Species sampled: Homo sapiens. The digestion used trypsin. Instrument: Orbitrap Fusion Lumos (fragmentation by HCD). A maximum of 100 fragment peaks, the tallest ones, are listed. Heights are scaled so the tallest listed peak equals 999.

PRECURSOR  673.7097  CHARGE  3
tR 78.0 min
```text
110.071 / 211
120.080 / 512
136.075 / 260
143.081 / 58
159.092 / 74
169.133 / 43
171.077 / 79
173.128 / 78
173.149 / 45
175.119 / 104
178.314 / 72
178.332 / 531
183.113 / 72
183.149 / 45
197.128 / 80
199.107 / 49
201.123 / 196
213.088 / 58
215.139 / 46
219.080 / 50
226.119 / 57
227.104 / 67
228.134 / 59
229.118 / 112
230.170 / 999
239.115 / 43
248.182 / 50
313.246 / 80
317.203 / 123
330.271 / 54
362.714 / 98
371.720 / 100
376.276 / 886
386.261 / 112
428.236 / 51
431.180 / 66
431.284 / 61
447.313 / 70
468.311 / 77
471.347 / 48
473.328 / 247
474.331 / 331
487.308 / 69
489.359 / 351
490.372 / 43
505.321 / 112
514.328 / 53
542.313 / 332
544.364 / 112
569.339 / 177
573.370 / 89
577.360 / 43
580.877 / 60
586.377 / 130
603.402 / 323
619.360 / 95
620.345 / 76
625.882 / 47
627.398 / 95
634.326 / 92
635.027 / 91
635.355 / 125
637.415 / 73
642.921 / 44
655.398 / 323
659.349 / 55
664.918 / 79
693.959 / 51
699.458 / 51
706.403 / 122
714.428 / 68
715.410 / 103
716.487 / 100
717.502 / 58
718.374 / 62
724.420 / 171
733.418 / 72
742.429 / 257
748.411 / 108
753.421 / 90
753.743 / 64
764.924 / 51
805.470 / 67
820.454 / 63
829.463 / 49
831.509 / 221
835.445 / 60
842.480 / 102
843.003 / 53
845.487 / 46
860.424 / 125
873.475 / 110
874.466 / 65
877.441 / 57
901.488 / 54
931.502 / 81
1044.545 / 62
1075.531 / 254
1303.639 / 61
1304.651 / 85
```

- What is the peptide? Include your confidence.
  1. [TMT6plex]-SPQISMSDIDLNLK[TMT6plex] [very high, 99%]

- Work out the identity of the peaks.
  230.170	whole tag
317.203	b1
376.276	y1
386.261	a2
431.180	int. SDID
471.347	y2-H2O
489.359	y2
542.313	b3
586.377	y3-NH3
603.402	y3
655.398	b4
699.458	y4-NH3
716.487	y4
724.420	b5-H2O
742.429	b5
831.509	y5
873.475	b6
1075.531	b8
1303.639	b10
1304.651	b10 13C

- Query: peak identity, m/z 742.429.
  You are looking at b5 at m/z 742.429, which corresponds to the first 5 residues (SPQIS), charge 1+.

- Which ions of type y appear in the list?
  y1, y2, y3, y4 and y5.